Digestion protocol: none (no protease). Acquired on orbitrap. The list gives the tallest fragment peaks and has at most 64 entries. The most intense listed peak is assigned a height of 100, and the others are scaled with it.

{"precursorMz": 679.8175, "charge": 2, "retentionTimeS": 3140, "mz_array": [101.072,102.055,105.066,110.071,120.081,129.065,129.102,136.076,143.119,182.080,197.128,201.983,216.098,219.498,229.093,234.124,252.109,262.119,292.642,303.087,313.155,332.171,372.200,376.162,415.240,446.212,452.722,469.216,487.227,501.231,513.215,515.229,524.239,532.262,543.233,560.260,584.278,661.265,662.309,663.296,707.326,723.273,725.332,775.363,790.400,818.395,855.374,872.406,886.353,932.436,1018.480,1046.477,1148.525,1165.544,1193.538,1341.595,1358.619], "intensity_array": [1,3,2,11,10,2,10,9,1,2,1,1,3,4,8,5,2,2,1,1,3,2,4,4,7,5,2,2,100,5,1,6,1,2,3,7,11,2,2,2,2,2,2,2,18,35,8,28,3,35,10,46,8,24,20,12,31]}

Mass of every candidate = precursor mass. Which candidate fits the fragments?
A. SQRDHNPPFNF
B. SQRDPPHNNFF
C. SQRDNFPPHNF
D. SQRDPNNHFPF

B, namely SQRDPPHNNFF. The matched b and y ions number 6 for A, 11 for B, 5 for C and 8 for D.

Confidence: 99%
Annotation: 101.072 = imm. Q | 110.071 = imm. H | 120.081 = imm. F | 216.098 = b2 | 229.093 = NN internal | 234.124 = NF-CO internal | 252.109 = HN internal | 262.119 = NF internal | 292.642 = b5++ | 313.155 = y2 | 332.171 = PPH internal | 372.200 = b3 | 376.162 = NNF internal | 446.212 = PPHN internal | 469.216 = b4-H2O | 487.227 = b4 | 515.229 = b9-NH3++ | 560.260 = PPHNN internal | 584.278 = b5 | 707.326 = PPHNNF internal | 790.400 = a7 | 818.395 = b7 | 855.374 = y7-NH3 | 872.406 = y7 | 932.436 = b8 | 1018.480 = a9 | 1046.477 = b9 | 1165.544 = a10 | 1193.538 = b10 | 1358.619 = precursor